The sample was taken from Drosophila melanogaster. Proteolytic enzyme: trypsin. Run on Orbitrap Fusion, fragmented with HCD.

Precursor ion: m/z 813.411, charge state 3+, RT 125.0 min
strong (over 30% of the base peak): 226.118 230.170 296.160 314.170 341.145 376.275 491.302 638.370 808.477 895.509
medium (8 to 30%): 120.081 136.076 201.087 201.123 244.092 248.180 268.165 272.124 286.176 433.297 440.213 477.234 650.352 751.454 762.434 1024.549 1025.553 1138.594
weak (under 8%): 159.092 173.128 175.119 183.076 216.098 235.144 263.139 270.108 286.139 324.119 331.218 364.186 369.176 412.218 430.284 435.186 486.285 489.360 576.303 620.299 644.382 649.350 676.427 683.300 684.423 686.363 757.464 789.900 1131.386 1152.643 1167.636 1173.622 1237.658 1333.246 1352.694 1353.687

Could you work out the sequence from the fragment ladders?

With m/z 813.411 and charge 3+, the precursor has a neutral mass of 2437.211 Da.

From a start of water plus a proton (19.018), the y ions read from the C-terminal end:
y1 376.275: +357.257 = K(+229.16)
y2 491.302: +115.027 = D
y3 638.370: +147.068 = F
y4 751.454: +113.084 = L/I
y5 808.477: +57.023 = G
y6 895.509: +87.032 = S
y7 1024.549: +129.040 = E
y8 1138.594: +114.045 = N
y9 1237.658: +99.064 = V
y10 1352.694: +115.036 = D
Step from the last y ion to MH+: 1085.52 = unidentified residues

Beginning at a proton (1.007), read the b ions from the N-terminus:
b2 201.087: +200.080 = a gap consistent with A + E, or C + P
b3 314.170: +113.083 = L/I
b4 477.234: +163.064 = Y
b5 576.303: +99.069 = V

b 576.303 plus y 1352.694 differs from the neutral mass plus two protons by 510.23 = unidentified residues

Reading, N- to C-terminus: <gap 200.080>LYV<gap 510.23>DVNESGLFDK[TMT6plex] (unresolved stretches are given as masses). Mass does not tell L from I, so L stands for either.

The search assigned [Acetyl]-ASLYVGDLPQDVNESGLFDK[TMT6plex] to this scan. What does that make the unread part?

- [Acetyl]-AS: calculated 200.080, observed 200.080
- GDLPQ: calculated 510.244, observed 510.23
Calculated mass 2437.222 Da; observed 2437.211 Da.

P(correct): 0.99
Labelled peaks:
120.08  imm(F)
136.08  imm(Y)
173.13  int. SL-CO
183.08  b2-H2O
201.09  b2
201.12  int. SL
216.10  int. QD-CO
226.12  int. PQ
230.17  intact tag
235.14  int. YV-CO
244.09  int. QD
263.14  int. YV
272.12  int. VGD
286.14  int. GDL
286.18  a3
296.16  b3-H2O
314.17  b3
341.15  int. PQD
364.19  int. SLY
376.28  y1
435.19  int. YVGD
440.21  int. PQDV
477.23  b4
491.30  y2
576.30  b5
638.37  y3
683.30  int. PQDVNE
751.45  y4
808.48  y5
895.51  y6
1024.55  y7
1025.55  y7 13C
1138.59  y8
1237.66  y9
1352.69  y10
1353.69  y10 13C